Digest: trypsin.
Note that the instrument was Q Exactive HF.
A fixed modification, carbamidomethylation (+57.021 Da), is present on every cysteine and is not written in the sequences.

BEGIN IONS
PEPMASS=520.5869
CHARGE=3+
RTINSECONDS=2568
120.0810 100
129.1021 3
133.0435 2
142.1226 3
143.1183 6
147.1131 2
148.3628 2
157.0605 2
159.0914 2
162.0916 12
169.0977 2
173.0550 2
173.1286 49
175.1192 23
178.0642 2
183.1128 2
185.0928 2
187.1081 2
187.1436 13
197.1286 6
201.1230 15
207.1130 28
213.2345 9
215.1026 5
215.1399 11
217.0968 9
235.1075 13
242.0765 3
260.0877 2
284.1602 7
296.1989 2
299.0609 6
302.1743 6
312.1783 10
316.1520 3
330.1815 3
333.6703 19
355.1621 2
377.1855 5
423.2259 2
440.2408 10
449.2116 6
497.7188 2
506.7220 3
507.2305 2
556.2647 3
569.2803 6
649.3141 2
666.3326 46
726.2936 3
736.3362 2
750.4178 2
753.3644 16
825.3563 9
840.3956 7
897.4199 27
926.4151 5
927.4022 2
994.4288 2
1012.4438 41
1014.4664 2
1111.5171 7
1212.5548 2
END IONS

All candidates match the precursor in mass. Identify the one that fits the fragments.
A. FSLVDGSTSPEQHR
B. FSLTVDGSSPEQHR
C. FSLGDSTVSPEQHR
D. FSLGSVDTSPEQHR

(B)
Per candidate, the matched b and y ions number 10 for A, 17 for B, 10 for C and 10 for D.

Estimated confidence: almost certain, 99%
Matched peaks:
175.1192  y1
312.1783  y2
440.2408  y3
569.2803  y4
666.3326  y5
333.6703  y5^2
753.3644  y6
377.1855  y6^2
840.3956  y7
897.4199  y8
449.2116  y8^2
1012.4438  y9
506.7220  y9^2
1111.5171  y10
556.2647  y10^2
1212.5548  y11
235.1075  b2
736.3362  y6-NH3
994.4288  y9-H2O
497.7188  y9-H2O^2
217.0968  b2-H2O
330.1815  b3-H2O
207.1130  a2
173.0550  int DG
173.1286  int SL-CO
183.1128  int SL-H2O
185.0928  int SP
187.1081  int VD-CO
187.1436  int LT-CO
197.1286  int LT-H2O
201.1230  int SL
215.1026  int VD
215.1399  int LT
242.0765  int DGS-H2O
260.0877  int DGS
316.1520  int TVD
355.1621  int PEQ
120.0810  immonium F